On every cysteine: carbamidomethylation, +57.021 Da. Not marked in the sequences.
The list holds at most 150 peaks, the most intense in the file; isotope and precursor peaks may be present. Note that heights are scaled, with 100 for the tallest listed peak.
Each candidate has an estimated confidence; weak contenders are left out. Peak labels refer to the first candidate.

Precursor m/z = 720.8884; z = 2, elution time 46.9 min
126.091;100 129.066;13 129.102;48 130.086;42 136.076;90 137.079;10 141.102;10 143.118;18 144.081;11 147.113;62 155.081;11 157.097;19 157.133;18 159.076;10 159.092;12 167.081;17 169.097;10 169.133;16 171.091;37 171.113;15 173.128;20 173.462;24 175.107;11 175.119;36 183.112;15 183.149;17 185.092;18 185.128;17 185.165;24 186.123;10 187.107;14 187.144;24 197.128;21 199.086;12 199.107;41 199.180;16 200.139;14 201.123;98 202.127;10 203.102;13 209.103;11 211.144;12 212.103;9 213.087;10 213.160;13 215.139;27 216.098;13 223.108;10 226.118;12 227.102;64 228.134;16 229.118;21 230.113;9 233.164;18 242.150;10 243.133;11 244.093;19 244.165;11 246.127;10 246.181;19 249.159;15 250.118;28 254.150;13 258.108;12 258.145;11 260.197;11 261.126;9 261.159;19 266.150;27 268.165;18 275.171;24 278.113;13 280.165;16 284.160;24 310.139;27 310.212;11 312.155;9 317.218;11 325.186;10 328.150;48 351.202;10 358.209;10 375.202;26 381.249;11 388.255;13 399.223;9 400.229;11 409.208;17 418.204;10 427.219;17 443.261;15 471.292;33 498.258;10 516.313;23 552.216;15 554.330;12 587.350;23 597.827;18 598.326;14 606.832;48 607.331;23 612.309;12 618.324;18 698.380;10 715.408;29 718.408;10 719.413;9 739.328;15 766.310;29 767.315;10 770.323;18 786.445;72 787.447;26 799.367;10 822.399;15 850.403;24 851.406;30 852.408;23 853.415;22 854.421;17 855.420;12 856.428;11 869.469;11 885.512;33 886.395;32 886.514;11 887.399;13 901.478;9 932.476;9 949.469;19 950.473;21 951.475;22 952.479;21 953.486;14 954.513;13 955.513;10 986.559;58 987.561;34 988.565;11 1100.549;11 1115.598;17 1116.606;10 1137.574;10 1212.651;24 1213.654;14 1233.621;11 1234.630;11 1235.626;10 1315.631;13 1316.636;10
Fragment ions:
147.113	y1 +K
246.181	y2 +V
317.218	y3 +A
388.255	y4 +A
516.313	y6 +GA
587.350	y7 +A
715.408	y8 +Q
358.209	y8++
786.445	y9 +A
885.512	y10 +V
443.261	y10++
986.559	y11 +T
1115.598	y12 +E
1212.651	y13 +P
606.832	y13++
229.118	b2 +DI
129.102	y1-H2O
130.086	y1-NH3
698.380	y8-NH3
597.827	y13-H2O++
201.123	a2
242.150	int. AAV
310.139	int. PET-H2O
328.150	int. PET
427.219	int. PETV
498.258	int. PETVA
202.127	a2 isotope
598.326	y13-H2O++ isotope
607.331	y13++ isotope
787.447	y9 isotope
886.514	y10 isotope
987.561	y11 isotope
988.565	y11 2nd isotope
1116.606	y12 isotope
1213.654	y13 isotope
Matches:
1. DIPETVAQAGAAAVK	0.99
PTMs: none; Chemical formula: C62H105N17O22; Mass error: +0.2 ppm; Intensity explained: 32%; Backbone bonds with an ion: 12 of 14; Neutral mass: 1439.762 Da

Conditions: The protein sample was treated with trypsin for digestion. The peptide ions were fragmented by HCD; the mass spectrometer was Orbitrap Fusion.